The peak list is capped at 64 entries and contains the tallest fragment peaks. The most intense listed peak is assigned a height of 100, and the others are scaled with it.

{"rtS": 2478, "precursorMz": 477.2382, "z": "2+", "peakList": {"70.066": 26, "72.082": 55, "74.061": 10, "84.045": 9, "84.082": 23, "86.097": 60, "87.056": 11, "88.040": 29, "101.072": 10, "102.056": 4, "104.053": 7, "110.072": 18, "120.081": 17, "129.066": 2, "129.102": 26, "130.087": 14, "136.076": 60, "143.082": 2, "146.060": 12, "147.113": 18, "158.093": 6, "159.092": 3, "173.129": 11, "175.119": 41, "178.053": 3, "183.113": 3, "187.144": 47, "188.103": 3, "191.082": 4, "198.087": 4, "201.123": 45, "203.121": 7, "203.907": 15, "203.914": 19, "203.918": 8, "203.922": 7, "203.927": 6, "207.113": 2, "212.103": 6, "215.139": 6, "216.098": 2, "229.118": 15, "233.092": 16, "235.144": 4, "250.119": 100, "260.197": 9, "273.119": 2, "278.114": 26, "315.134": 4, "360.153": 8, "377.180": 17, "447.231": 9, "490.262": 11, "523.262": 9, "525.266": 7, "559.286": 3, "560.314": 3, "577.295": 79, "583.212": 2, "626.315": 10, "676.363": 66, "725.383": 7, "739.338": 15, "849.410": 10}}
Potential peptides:
1. NYVSLSDR (confidence 99%)
Modified residues: none
Formula: C40H64N12O15
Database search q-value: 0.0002
Interpreted peaks: imm(V) at 72.082, imm(L/I) at 86.097, a1 at 87.056, imm(D) at 88.040, imm(Y) at 136.076, y1-NH3 at 158.093, int. SL-CO at 173.129, y1 at 175.119, int. SL-H2O at 183.113, int. SL at 201.123, a2 at 250.119, y2-NH3 at 273.119, b2 at 278.114, b3-NH3 at 360.153, b3 at 377.180, y4 at 490.262, b5-H2O at 559.286, b5 at 577.295, y6 at 676.363

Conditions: Digestion of the proteins employed trypsin. Spectra were acquired on Q Exactive.